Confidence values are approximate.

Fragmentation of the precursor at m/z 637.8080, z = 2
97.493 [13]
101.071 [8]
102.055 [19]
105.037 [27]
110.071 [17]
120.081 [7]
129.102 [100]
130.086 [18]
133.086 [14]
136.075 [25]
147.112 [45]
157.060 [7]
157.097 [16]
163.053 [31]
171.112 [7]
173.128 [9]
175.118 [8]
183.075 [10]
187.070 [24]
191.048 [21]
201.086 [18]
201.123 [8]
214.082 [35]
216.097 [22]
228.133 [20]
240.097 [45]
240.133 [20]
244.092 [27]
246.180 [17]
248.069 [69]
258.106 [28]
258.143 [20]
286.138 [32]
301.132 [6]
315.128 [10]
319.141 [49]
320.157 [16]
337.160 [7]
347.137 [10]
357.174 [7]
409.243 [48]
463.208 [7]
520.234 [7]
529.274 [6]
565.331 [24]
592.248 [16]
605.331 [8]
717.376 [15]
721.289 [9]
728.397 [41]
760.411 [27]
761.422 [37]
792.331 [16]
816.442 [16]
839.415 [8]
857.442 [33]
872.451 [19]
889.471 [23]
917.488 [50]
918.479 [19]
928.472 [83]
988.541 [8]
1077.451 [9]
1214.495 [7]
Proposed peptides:
1) SCGVAEYGVYVK [99%]
Chemical formula: C57H87N13O18S | Monoisotopic mass: 1273.6013 Da | Precursor mass error: +0.1 ppm | Bond coverage: 9 of 11 | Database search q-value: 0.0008 | Observed mass: 1273.601 Da | Stretches of unproven order: S1-C2, G8-V9
Annotated peaks:
mz,ion
147.112,y1
246.180,y2
409.243,y3
565.331,y5
728.397,y6
857.442,y7
928.472,y8
191.048,b2
248.069,b3
347.137,b4
129.102,y1-18
130.086,y1-17
163.053,a2
319.141,a4
228.133,int. GVA
320.157,int. YGV
357.174,int. GVAE
102.055,imm E
136.075,imm Y

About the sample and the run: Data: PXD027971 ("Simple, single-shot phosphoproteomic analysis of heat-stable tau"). The study's record names Macaca mulatta and Rattus norvegicus. Experimental condition: material: dorsolateral prefrontal cortex; time: 7 years of age; age group: young; extract: heat-stable fraction, total lysate (unenriched). Protein cleavage by trypsin. The spectra were recorded on Q Exactive.